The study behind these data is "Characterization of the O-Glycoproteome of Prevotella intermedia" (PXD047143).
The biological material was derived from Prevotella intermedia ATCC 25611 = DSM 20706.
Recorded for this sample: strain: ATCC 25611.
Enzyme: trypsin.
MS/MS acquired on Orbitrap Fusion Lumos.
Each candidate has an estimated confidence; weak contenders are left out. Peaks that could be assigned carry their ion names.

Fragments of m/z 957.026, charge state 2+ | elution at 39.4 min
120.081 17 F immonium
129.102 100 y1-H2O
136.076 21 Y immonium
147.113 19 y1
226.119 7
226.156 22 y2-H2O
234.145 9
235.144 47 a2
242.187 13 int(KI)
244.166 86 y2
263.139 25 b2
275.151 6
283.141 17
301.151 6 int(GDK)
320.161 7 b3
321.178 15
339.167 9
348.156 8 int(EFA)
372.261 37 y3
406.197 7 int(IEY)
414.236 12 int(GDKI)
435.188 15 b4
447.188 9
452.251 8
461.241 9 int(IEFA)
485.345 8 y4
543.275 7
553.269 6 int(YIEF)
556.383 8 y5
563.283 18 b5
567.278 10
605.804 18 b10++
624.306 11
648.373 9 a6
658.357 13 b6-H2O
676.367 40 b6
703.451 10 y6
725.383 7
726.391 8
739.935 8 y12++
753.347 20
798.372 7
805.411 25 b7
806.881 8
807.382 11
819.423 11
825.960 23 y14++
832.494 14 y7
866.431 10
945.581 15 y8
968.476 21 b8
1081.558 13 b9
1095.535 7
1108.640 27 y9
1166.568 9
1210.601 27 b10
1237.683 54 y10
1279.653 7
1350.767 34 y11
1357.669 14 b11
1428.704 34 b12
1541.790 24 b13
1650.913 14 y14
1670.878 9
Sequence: YVGDKIEYIEFAIKPK - near certain
Modifications: none; Calculated mass: 1912.0346 Da; Explained intensity: 81%; Backbone bonds with an ion: 14 of 15; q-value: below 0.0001; Measured neutral mass: 1912.037 Da; Residues the ladder does not order: Y1-V2